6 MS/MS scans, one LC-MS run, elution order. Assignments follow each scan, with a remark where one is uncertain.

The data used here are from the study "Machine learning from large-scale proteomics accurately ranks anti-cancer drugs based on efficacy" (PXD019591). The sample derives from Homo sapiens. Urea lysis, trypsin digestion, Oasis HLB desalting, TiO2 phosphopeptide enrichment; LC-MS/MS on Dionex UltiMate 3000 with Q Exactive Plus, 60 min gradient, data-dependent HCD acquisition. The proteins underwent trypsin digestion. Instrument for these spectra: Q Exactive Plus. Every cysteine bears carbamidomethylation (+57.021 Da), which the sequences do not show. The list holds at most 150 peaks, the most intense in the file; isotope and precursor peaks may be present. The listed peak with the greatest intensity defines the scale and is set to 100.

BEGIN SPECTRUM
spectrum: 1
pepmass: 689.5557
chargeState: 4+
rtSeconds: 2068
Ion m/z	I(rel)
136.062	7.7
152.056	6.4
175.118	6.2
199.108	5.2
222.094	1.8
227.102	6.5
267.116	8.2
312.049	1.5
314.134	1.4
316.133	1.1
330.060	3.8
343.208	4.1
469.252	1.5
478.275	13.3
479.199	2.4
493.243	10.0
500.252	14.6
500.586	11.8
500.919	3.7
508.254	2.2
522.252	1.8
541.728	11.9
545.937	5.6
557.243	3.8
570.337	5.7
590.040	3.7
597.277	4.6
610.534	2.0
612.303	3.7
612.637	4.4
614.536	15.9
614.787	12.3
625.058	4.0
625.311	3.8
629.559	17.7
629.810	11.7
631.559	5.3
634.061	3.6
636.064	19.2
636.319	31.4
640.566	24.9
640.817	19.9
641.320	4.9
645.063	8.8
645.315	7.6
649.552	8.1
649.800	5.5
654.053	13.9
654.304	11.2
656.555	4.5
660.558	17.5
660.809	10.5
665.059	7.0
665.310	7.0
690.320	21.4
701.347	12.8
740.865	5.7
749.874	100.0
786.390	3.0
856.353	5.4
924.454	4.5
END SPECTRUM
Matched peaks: 175.118 is y1 | 570.337 is y5 | 478.275 is y9^2 | 701.347 is y13^2 | 749.874 is y14^2 | 500.252 is y14^3 | 545.937 is y15^3 | 612.303 is y18^3 | 597.277 is y22^4 | 740.865 is y14-H2O^2 | 665.059 is precursor-H3PO4^4 | 343.208 is internal-SVR | 500.586 is y14^3 M+1 | 500.919 is y14^3 M+2 | 612.637 is y18^3 M+1 | 665.310 is precursor-H3PO4^4 M+1
Top candidate: T(ph)TSVRS(ph)EAGAHPEGMEGATRPGLQR (20%); TT(ph)SVRS(ph)EAGAHPEGMEGATRPGLQR (15%); T(ph)T(ph)SVRSEAGAHPEGMEGATRPGLQR (15%); T(ph)TS(ph)VRSEAGAHPEGMEGATRPGLQR (15%)
The fragments leave the site open.

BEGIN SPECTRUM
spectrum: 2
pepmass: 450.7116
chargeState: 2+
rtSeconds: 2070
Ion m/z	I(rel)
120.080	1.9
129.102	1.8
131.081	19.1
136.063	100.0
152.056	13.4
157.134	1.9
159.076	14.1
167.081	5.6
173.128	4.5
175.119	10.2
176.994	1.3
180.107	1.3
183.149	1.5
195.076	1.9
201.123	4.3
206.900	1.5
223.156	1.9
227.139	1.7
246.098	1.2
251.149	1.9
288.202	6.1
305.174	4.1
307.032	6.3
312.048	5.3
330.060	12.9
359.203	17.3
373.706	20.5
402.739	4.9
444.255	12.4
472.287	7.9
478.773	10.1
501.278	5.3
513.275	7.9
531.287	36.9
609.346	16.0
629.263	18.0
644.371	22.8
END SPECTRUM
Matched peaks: -
Top candidate: unidentified

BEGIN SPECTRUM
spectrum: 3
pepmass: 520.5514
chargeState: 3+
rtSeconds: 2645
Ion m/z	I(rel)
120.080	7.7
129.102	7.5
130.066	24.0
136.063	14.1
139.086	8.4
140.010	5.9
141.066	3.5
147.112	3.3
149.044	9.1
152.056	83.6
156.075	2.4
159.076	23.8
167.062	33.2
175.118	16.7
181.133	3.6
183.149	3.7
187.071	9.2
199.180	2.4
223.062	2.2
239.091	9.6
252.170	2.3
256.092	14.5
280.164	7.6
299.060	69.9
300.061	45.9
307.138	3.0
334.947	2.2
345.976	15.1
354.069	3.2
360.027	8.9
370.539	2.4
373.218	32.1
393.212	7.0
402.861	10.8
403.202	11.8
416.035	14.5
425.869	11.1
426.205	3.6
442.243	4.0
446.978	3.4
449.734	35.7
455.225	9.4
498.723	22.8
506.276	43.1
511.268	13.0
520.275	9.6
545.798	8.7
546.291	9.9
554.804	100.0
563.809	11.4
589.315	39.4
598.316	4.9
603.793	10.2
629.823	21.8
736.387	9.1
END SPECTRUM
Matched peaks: 175.118 is y1 | 373.218 is y3 | 498.723 is y7^2 | 603.793 is y9^2 | 402.861 is y9^3 | 187.071 is b2 | 354.069 is b3 | 442.243 is y4-H3PO4 | 449.734 is y7-H3PO4^2 | 506.276 is y8-H3PO4^2 | 554.804 is y9-H3PO4^2 | 256.092 is b3-H3PO4 | 159.076 is a2
Top candidate: DAS(ph)PINRWS(ph)PTR (99%)

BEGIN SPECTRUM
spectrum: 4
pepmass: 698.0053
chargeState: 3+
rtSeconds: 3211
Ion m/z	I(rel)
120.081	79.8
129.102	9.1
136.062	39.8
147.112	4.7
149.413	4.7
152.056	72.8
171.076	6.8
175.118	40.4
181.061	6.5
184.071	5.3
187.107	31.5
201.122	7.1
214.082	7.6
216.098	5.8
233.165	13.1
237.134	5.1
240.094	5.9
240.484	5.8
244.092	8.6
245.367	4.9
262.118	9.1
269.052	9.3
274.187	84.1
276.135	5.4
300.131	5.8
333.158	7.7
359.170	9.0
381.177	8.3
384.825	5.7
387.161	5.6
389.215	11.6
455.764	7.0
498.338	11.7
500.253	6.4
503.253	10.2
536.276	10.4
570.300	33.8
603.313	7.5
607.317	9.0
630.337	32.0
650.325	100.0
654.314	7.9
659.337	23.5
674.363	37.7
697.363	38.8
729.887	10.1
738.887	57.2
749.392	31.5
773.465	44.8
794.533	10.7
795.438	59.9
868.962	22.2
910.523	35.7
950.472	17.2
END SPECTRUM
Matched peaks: 175.118 is y1 | 498.338 is y4 | 773.465 is y6 | 910.523 is y7 | 455.764 is y7^2 | 674.363 is y11^2 | 738.887 is y12^2 | 868.962 is y14^2 | 269.052 is b2 | 630.337 is y10-NH3^2 | 729.887 is y12-H2O^2 | 171.076 is b2-H3PO4 | 276.135 is internal-FQ | 120.081 is imm. F
Top candidate: S(ph)TSFLEAQTHHFQPLLR (65%); ST(ph)SFLEAQTHHFQPLLR (30%); STS(ph)FLEAQTHHFQPLLR (5%)
The fragments leave the site open.

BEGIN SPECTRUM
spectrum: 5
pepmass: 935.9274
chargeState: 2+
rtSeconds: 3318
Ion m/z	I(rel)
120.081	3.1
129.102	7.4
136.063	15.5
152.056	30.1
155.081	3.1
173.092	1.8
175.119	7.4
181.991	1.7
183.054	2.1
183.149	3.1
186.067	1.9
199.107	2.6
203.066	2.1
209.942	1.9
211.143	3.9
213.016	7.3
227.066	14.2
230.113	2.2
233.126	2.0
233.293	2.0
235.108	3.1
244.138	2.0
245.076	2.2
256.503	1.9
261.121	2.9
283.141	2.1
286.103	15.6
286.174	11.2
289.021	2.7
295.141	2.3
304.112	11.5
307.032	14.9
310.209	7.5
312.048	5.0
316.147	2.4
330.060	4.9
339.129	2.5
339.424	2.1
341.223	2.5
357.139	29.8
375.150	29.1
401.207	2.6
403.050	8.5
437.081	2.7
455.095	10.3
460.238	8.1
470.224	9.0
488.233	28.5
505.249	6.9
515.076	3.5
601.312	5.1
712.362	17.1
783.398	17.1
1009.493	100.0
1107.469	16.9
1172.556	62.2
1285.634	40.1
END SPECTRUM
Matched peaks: 175.119 is y1 | 1107.469 is y9 | 203.066 is b2 | 304.112 is b3 | 375.150 is b4 | 488.233 is b5 | 601.312 is b6 | 244.138 is y2-H3PO4 | 712.362 is y6-H3PO4 | 783.398 is y7-H3PO4 | 1009.493 is y9-H3PO4 | 505.249 is y9-H3PO4^2 | 1172.556 is y10-H3PO4 | 1285.634 is y11-H3PO4 | 286.103 is b3-H2O | 357.139 is b4-H2O | 470.224 is b5-H2O | 460.238 is a5 | 155.081 is internal-TA-H2O | 173.092 is internal-TA | 233.126 is internal-YP-CO | 261.121 is internal-YP | 286.174 is internal-TAI
Top candidate: SDTAIIYPEAPEELS(ph)R (99%)

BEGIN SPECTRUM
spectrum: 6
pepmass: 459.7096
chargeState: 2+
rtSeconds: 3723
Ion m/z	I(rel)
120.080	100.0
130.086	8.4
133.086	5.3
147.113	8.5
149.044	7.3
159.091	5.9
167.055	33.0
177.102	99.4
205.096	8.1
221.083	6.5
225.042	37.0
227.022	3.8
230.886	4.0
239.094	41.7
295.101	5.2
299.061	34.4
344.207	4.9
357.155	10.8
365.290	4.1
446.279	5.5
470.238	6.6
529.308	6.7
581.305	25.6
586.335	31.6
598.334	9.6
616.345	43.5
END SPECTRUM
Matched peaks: -
Top candidate: none found